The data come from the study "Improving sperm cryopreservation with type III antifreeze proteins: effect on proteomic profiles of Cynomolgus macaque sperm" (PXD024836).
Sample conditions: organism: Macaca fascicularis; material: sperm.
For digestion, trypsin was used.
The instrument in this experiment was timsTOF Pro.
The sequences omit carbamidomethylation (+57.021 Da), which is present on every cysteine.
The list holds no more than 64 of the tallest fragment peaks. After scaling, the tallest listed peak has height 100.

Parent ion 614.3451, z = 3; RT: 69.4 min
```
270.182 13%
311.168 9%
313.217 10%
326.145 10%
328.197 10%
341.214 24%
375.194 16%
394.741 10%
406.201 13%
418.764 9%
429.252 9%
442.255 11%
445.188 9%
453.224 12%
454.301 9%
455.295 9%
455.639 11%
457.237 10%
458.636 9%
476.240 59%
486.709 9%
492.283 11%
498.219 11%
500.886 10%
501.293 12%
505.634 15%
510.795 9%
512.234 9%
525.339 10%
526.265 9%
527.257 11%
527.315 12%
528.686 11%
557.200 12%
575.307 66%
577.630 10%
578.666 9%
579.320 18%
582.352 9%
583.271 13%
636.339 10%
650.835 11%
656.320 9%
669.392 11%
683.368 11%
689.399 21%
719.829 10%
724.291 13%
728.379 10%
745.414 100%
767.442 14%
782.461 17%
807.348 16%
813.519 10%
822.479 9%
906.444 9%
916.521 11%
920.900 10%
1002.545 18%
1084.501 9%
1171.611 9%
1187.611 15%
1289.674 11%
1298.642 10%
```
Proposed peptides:
- GLVAVITGGASGLGLVTAER 90%
Modified residues: none
Elemental formula: C80H141N23O26
Theoretical neutral mass: 1840.0418 Da
Precursor mass error: -15.4 ppm
Bonds covered: 6 of 19
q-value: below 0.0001
Precursor neutral mass: 1840.013 Da
Residues the ladder does not order: G1-A4, V5-A10, S11-L13, G14-L15, A18-R20
Assigned peaks:
745.414 y7
575.307 y5
476.240 y4
341.214 b4
1002.545 y10
375.194 y3
313.217 a4
728.379 y7-NH3